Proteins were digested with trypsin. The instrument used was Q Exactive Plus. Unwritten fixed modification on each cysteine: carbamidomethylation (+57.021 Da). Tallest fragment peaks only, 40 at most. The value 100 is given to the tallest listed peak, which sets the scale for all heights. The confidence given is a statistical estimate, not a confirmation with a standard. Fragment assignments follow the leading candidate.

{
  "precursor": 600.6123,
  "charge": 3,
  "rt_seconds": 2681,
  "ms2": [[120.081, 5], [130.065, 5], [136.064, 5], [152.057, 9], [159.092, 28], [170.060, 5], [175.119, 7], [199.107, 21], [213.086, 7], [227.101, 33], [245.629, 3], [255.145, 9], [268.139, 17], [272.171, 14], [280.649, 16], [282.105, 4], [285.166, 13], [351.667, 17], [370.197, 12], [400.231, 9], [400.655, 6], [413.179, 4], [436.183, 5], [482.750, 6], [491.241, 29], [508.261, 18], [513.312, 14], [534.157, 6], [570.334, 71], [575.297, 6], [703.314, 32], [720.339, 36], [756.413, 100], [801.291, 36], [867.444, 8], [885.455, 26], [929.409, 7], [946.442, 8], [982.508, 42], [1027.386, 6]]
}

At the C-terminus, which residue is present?
Arginine, i.e. R.

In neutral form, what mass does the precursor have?
A neutral mass of 1798.815 Da follows from (m/z − 1.00728) × 3.

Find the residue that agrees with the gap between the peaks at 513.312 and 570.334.
The residue mass of glycine (G) is 57.021, which matches the gap of 57.022.

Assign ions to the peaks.
W immonium at 159.092; y1 at 175.119; internal PE-CO at 199.107; internal PD at 213.086; internal PE at 227.101; y2-NH3 at 255.145; b2-NH3 at 268.139; y2 at 272.171; b2 at 285.166; y6-NH3^2 at 370.197; y3 at 400.231; b7-H2O^2 at 400.655; internal PEW at 413.179; y8-H2O^2 at 482.750; b5-H3PO4 at 508.261; y4 at 513.312; internal PGS[Phospho]PD at 534.157; y5 at 570.334; b7-H3PO4 at 720.339; y6 at 756.413; b7-NH3 at 801.291; y7-H2O at 867.444; y7 at 885.455; b9-H3PO4 at 946.442; y8 at 982.508; b9-NH3 at 1027.386

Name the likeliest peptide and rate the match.
QRPGS[Phospho]PDPEWGLQPR [firm]

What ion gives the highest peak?
At m/z 756.413: y6, corresponding to the last 6 residues (WGLQPR), charge 1+.

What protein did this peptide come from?
Transmembrane protein C16orf54 (C16orf54, Q6UWD8), residues 190 to 204.